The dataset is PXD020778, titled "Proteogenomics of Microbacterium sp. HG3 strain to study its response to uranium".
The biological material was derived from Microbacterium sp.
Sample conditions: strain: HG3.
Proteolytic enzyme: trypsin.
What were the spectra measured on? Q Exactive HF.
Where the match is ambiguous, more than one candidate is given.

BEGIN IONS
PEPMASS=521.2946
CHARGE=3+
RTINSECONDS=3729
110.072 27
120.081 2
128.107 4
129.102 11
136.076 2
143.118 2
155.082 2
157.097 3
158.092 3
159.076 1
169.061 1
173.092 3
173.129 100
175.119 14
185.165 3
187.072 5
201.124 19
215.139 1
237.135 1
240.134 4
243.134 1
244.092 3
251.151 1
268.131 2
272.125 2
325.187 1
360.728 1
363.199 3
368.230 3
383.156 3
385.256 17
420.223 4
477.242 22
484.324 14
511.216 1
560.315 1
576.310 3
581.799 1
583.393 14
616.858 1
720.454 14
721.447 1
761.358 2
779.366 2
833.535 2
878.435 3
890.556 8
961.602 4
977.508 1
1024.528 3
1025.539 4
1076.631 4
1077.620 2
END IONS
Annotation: [(173.13, "a2"), (110.07, "immonium H"), (201.12, "b2"), (385.26, "y3"), (720.45, "y6"), (175.12, "y1"), (484.32, "y4"), (583.39, "y5"), (129.10, "internal-GV-CO"), (890.56, "y8"), (187.07, "internal-EG"), (1076.63, "y10"), (961.60, "y9"), (157.10, "internal-GV"), (158.09, "y1-NH3"), (368.23, "y3-NH3"), (244.09, "internal-DAG"), (272.13, "internal-GVD"), (833.54, "y7"), (169.06, "internal-EG-H2O"), (243.13, "internal-LE"), (237.14, "internal-HV"), (616.86, "y12²⁺"), (215.14, "internal-LE-CO"), (159.08, "internal-EG-CO"), (251.15, "internal-LH"), (360.73, "y6²⁺")]
Candidate: SLEGVDAGLHVVPLR [99%]
Monoisotopic mass: 1560.8624 Da
Matched intensity: 77%